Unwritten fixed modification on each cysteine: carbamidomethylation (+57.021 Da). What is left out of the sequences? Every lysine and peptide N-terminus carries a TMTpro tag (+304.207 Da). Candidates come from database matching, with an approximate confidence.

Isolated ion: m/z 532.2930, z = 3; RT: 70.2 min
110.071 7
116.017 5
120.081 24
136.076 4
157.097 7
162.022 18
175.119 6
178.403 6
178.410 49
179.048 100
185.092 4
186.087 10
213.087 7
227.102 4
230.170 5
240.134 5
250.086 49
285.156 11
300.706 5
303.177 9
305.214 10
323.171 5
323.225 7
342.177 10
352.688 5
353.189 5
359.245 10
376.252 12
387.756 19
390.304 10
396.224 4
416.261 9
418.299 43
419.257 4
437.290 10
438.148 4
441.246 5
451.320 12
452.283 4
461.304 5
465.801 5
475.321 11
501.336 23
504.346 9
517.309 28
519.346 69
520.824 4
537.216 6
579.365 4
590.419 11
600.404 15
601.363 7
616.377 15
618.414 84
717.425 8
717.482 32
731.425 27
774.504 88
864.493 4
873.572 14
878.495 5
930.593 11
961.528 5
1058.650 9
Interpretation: ITVVGVGQVGMAC
Chance of being right: 99%
Theoretical neutral mass: 1593.8543 Da
Error: +1.8 ppm
Share of listed intensity explained: 60%
Cleavages seen: 11 of 12
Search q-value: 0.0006
Protein's organism: Homo sapiens
Termini: one end was not made by the enzyme
Order not shown by the fragments: G10-M11
Identified fragments:
110.071 7 ?
116.017 5 ?
120.081 24 ?
136.076 4 ?
157.097 7 int VG
162.022 18 ?
175.119 6 ?
178.403 6 ?
178.410 49 ?
179.048 100 y1
185.092 4 ?
186.087 10 int GQ
213.087 7 ?
227.102 4 ?
230.170 5 ?
240.134 5 ?
250.086 49 y2
285.156 11 int VGQ
300.706 5 ?
303.177 9 ?
305.214 10 whole tag
323.171 5 ?
323.225 7 ?
342.177 10 int GVGQ
352.688 5 ?
353.189 5 ?
359.245 10 ?
376.252 12 ?
387.756 19 ?
390.304 10 a1
396.224 4 ?
416.261 9 ?
418.299 43 b1
419.257 4 ?
437.290 10 ?
438.148 4 y4
441.246 5 ?
451.320 12 ?
452.283 4 ?
461.304 5 ?
465.801 5 ?
475.321 11 ?
501.336 23 b2-18
504.346 9 ?
517.309 28 ?
519.346 69 b2
520.824 4 ?
537.216 6 y5
579.365 4 ?
590.419 11 a3
600.404 15 b3-18
601.363 7 ?
616.377 15 ?
618.414 84 b3
717.425 8 ?
717.482 32 b4
731.425 27 ?
774.504 88 b5
864.493 4 ?
873.572 14 b6
878.495 5 ?
930.593 11 b7
961.528 5 ?
1058.650 9 b8

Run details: Origin (species): Homo sapiens. Experimental condition: strain: HCT116; material: cell lysate; extract: soluble fraction after 48-58 °C heat gradient; multiplexed treatments: water control, O-acetyl-ADP-ribose, ADP-ribose, nicotinamide, NAD, AMP (1 mM each). Proteins were cut into peptides with trypsin. Acquisition details: instrument Orbitrap Fusion Lumos, fragmentation HCD.